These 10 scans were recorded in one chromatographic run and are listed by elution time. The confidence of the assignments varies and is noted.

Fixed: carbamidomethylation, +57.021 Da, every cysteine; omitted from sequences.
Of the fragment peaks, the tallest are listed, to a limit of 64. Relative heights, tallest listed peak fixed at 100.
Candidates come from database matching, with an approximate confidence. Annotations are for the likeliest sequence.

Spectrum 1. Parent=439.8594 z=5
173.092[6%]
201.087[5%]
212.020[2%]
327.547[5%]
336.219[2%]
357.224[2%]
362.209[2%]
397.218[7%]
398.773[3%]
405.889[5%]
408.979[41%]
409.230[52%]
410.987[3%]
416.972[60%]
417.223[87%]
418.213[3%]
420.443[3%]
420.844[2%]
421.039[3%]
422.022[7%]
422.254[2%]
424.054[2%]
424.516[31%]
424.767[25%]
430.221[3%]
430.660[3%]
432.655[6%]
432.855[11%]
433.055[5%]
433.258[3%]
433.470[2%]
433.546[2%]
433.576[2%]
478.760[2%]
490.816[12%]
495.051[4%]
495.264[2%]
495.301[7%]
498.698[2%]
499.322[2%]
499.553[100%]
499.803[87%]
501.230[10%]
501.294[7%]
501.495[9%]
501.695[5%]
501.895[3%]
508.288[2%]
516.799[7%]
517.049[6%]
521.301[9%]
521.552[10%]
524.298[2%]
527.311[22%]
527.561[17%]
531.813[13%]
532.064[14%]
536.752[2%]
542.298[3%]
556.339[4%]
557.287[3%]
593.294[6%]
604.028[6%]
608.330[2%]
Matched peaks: 398.773 is y7^2 | 490.816 is y9^2 | 327.547 is y9^3 | 556.339 is y10^2 | 499.322 is y13^3 | 604.028 is y16^3 | 201.087 is b2 | 501.230 is b5 | 478.760 is b9^2 | 362.209 is b10^3 | 608.330 is b11^2 | 405.889 is b11^3 | 173.092 is a2
Proposed peptide: AEGKDAQKKKMPSPVKRALL - 65%

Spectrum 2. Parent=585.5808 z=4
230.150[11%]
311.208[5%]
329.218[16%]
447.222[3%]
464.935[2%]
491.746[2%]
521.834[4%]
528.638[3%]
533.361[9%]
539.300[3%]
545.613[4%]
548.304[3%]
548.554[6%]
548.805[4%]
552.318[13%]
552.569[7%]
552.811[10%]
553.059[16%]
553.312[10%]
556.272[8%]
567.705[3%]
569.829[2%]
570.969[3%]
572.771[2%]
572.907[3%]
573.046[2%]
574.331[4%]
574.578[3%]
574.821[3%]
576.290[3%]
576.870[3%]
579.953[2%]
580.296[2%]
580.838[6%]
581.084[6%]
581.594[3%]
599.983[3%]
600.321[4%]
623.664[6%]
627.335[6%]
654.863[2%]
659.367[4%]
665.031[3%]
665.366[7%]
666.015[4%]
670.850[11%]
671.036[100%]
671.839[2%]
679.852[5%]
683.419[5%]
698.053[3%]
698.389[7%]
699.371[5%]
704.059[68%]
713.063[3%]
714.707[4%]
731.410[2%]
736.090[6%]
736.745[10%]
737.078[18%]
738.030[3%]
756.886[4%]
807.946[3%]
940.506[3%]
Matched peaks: 659.367 is y6 | 807.946 is y14^2 | 671.036 is y18^3 | 704.059 is y19^3 | 230.150 is b2 | 329.218 is b3 | 713.063 is b19^3 | 736.745 is b20^3 | 311.208 is b3-H2O | 581.084 is parent-H2O^4 | 737.078 is b20^3 13C
Proposed peptide: TKVPGNKVQRKEVSEAKQEAL - 90%
Precursor error: -1.2 ppm; Bonds covered: 6 of 20; Protein: Uncharacterized protein (CHLRE_12g502300v5, A8IJE5); Residues: 85-105

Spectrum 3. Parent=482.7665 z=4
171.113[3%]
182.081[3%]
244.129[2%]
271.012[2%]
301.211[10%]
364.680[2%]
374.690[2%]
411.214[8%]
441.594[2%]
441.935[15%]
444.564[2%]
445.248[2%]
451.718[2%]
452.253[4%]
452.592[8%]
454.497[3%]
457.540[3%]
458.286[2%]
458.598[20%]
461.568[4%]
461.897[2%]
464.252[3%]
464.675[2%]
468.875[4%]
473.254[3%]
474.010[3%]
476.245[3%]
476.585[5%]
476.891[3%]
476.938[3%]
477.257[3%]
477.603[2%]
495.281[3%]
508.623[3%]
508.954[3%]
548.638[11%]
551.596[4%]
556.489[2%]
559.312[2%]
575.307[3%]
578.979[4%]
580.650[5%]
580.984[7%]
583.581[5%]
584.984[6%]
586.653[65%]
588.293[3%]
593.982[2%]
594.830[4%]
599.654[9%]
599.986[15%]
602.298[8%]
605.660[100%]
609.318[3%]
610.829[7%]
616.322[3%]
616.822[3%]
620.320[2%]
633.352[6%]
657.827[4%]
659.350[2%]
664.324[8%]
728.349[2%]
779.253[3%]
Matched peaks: 301.211 is y5^2 | 495.281 is y8^2 | 559.312 is y9^2 | 594.830 is y10^2 | 659.350 is y11^2 | 548.638 is y14^3 | 586.653 is y15^3 | 605.660 is y16^3 | 454.497 is y16^4 | 171.113 is b2 | 664.324 is b12^2 | 599.654 is b16^3 | 599.986 is b16^3 13C
Proposed peptide: LGNGRLEAQCIDGKKRL - 99%
Precursor error: -2.7 ppm; Bonds covered: 9 of 16; Protein: Uncharacterized protein (CHLRE_02g103550v5, A8I4H4); Residues: 42-58; Cleavage: one end was not made by the enzyme

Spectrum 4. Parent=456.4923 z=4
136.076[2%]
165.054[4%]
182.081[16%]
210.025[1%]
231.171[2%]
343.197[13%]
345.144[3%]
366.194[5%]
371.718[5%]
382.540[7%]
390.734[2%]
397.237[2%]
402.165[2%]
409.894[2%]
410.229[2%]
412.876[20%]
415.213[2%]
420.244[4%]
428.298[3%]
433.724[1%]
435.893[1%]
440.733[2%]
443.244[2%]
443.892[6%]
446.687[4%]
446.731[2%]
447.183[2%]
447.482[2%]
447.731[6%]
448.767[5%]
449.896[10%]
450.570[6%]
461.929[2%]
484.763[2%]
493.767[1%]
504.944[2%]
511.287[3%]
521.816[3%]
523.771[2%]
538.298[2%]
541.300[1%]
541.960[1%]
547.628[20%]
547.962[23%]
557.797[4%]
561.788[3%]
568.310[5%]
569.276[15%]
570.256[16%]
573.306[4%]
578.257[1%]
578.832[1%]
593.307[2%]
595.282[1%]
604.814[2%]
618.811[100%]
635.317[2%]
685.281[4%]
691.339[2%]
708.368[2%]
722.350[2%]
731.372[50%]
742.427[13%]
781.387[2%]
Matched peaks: 182.081 is y1 | 595.282 is y4 | 708.368 is y5 | 604.814 is y10^2 | 443.244 is b8^2 | 493.767 is b9^2 | 557.797 is b10^2 | 409.894 is b11^3 | 461.929 is b12^3 | 504.944 is b13^3 | 547.628 is b14^3 | 578.257 is y4-NH3 | 691.339 is y5-NH3 | 484.763 is b9-H2O^2 | 136.076 is immonium Y | 410.229 is b11^3 13C | 547.962 is b14^3 13C
Proposed peptide: RKEAETAVTQLREQY picked at isotope +1 - 90%
Bonds covered: 8 of 14; Protein: Uncharacterized protein (CHLRE_06g278255v5, A0A2K3DPC8); Residues: 865-879

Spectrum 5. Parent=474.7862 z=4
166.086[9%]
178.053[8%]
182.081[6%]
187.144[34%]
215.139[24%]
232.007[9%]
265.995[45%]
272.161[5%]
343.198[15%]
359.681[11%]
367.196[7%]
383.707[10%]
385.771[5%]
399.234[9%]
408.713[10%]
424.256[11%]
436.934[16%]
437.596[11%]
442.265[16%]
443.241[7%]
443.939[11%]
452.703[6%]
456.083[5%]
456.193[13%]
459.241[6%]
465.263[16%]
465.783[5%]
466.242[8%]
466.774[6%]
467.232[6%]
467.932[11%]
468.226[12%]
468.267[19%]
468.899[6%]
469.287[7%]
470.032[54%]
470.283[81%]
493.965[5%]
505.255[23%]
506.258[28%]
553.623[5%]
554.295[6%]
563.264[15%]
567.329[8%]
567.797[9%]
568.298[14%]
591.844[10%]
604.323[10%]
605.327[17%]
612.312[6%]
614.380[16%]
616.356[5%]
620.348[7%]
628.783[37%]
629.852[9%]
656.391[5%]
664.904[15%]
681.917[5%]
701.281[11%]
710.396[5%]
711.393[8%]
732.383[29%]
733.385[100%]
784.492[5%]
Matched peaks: 385.771 is y6^2 | 614.380 is y11^2 | 664.904 is y12^2 | 399.234 is b3 | 567.329 is b5 | 656.391 is y12-NH3^2 | 554.295 is b11-H2O^2 | 470.032 is parent-H2O^4 | 470.283 is parent-NH3^4 | 343.198 is int. TGAL
Proposed peptide: RLEPATGALTDRKRVVL picked at isotope +1 - 85%
Bonds covered: 4 of 16; Protein: DNA damage-binding protein 1 (CHLRE_10g432000v5, A0A2K3D9X5); Residues: 692-708

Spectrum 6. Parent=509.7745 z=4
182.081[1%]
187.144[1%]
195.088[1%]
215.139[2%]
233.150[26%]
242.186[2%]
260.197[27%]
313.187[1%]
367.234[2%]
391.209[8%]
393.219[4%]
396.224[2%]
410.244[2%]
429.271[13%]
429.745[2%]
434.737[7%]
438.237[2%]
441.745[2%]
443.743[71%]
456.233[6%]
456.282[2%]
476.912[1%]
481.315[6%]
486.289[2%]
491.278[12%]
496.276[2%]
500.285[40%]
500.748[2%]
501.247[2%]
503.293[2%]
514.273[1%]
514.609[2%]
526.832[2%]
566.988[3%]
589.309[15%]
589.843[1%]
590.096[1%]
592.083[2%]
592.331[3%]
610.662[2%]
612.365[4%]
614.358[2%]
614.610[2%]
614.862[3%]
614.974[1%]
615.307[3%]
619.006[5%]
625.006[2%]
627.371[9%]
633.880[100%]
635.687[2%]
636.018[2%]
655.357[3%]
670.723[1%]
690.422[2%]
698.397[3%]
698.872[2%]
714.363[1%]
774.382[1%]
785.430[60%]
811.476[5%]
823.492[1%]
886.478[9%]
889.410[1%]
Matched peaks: 182.081 is y1 | 496.276 is y4 | 592.331 is b10^2 | 438.237 is b11^3 | 714.363 is b12^2 | 514.273 is b13^3 | 619.006 is b16^3 | 514.609 is b13^3 13C
Proposed peptide: QRRKGTEVDIEDISKVY - 50%

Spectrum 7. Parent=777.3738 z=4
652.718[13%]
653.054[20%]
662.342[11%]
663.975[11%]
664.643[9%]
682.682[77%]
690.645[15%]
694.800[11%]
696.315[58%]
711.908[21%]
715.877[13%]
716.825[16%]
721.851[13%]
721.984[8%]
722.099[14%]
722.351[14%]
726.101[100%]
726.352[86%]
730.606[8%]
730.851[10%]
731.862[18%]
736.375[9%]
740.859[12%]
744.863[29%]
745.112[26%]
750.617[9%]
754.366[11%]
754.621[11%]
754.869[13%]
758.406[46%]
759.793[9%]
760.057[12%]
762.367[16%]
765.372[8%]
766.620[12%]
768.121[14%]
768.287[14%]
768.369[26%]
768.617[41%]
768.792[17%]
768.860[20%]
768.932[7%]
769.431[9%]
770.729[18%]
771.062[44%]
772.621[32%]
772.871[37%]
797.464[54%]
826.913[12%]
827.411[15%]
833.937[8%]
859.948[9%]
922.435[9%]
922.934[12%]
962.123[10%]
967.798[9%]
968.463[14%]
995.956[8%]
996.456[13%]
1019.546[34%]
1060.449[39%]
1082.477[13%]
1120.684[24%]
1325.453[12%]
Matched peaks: 1019.546 is y8 | 682.682 is y18^3 | 744.863 is y26^4 | 1060.449 is b9 | 694.800 is b12^2 | 696.315 is b19^3 | 967.798 is b26^3 | 772.621 is parent-H2O^4 | 772.871 is parent-NH3^4 | 745.112 is y26^4 13C
Proposed peptide: EACTQARNEGRDLAREGGDVIRSACKW picked at isotope +1 - 60%

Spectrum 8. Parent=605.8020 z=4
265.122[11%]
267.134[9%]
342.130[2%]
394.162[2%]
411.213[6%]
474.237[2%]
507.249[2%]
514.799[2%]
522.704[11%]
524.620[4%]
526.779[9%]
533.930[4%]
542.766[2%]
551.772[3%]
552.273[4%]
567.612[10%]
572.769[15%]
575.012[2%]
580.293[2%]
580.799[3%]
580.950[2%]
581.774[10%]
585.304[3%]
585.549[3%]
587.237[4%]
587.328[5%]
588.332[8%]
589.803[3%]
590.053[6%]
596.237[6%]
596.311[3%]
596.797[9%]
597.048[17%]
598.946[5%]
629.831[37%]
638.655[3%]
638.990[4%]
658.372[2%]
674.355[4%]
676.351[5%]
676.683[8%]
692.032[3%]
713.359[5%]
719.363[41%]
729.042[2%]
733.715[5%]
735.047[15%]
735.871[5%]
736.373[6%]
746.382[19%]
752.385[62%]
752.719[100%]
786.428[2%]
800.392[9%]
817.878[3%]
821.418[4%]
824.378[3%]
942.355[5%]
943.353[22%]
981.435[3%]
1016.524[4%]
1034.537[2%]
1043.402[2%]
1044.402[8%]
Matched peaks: 265.122 is y2 | 394.162 is y3 | 507.249 is y4 | 821.418 is y7 | 411.213 is y7^2 | 581.774 is y10^2 | 580.293 is b10^2 | 629.831 is b11^2 | 735.871 is b13^2 | 800.392 is b14^2 | 533.930 is b14^3 | 567.612 is b15^3 | 638.655 is b17^3 | 676.351 is b18^3 | 719.363 is b19^3 | 752.385 is b20^3 | 572.769 is y10-H2O^2 | 589.803 is parent-CH4SO^4 | 342.130 is int. PDE | 580.799 is b10^2 13C | 590.053 is parent-CH4SO^4 13C | 638.990 is b17^3 13C | 676.683 is b18^3 13C | 736.373 is b13^2 13C | 752.719 is b20^3 13C
Proposed peptide: GRFDREIDIGVPDETGRLEVM[Oxidation] - 99%
Precursor error: -0.5 ppm; Bonds covered: 9 of 20; Protein: Uncharacterized protein (CHLRE_06g269950v5, A8HW56); Residues: 368-388; Cleavage: one end was not made by the enzyme

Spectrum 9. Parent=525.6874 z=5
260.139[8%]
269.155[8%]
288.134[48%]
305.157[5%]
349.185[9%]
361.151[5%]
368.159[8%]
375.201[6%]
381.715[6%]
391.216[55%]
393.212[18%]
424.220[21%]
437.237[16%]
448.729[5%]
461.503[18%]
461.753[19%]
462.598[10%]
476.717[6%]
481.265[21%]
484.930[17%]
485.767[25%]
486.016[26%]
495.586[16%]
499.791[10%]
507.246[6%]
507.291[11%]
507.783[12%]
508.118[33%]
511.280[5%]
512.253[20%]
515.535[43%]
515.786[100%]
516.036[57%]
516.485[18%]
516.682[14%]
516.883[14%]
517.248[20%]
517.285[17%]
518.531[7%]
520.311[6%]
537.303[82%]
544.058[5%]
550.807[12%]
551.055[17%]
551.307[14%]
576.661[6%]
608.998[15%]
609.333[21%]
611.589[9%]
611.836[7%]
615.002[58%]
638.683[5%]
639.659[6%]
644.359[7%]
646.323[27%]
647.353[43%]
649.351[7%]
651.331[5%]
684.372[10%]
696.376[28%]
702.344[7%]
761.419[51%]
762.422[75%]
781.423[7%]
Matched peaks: 424.220 is y3 | 537.303 is y4 | 269.155 is y4^2 | 684.372 is y5 | 781.423 is y6 | 391.216 is y6^2 | 448.729 is y7^2 | 484.930 is y12^3 | 702.344 is b6 | 576.661 is b15^3 | 615.002 is b16^3 | 647.353 is b17^3 | 696.376 is b18^3
Proposed peptide: RTLSEDVKNKLKESVDPFIKNY picked at isotope +1 - 85%
Bonds covered: 7 of 21; Protein: Uncharacterized protein (CHLRE_02g095146v5, A8JEG6); Residues: 130-151

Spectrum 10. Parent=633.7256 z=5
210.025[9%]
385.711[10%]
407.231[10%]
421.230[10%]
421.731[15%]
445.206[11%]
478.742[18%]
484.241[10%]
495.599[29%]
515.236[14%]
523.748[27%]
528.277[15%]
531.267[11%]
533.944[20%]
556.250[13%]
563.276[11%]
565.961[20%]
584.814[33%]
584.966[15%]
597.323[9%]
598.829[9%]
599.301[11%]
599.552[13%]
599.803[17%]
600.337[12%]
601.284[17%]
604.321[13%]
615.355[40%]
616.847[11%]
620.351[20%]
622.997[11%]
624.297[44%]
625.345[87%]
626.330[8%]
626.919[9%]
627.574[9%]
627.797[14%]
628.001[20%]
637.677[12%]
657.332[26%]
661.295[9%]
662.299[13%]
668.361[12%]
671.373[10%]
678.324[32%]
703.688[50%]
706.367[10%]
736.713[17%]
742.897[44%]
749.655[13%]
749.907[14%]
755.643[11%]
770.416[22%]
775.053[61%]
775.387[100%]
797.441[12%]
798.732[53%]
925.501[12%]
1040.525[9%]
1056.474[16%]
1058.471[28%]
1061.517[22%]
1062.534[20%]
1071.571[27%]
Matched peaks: 484.241 is y7^2 | 563.276 is y9^2 | 627.797 is y10^2 | 678.324 is y11^2 | 584.966 is y14^3 | 703.688 is y17^3 | 736.713 is y18^3 | 775.053 is y19^3 | 798.732 is y20^3 | 657.332 is b7 | 770.416 is b8 | 385.711 is b8^2 | 421.230 is b9^2 | 478.742 is b10^2 | 528.277 is b11^2 | 706.367 is b14^2 | 565.961 is b16^3 | 421.731 is b9^2 13C | 775.387 is y19^3 13C
Proposed peptide: SGNNKGVLADVDQLQRITEASRTCVREF picked at isotope +1 - 90%
Bonds covered: 11 of 27

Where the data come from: Species sampled: Chlamydomonas reinhardtii. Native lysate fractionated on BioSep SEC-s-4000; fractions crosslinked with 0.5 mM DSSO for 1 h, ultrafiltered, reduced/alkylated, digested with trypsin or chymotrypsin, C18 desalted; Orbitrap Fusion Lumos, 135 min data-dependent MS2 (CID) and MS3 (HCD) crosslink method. Recorded for this sample: run type: fraction series; strain: UTEX 90; material: whole-cell native extract; treatment: DSSO crosslinking (0.5 mM, 1 hour); extract: size exclusion chromatography fraction of native extract; fraction: SEC fraction 15. Proteolytic enzyme: chymotrypsin. Spectra were recorded on Orbitrap Fusion Lumos using CID fragmentation.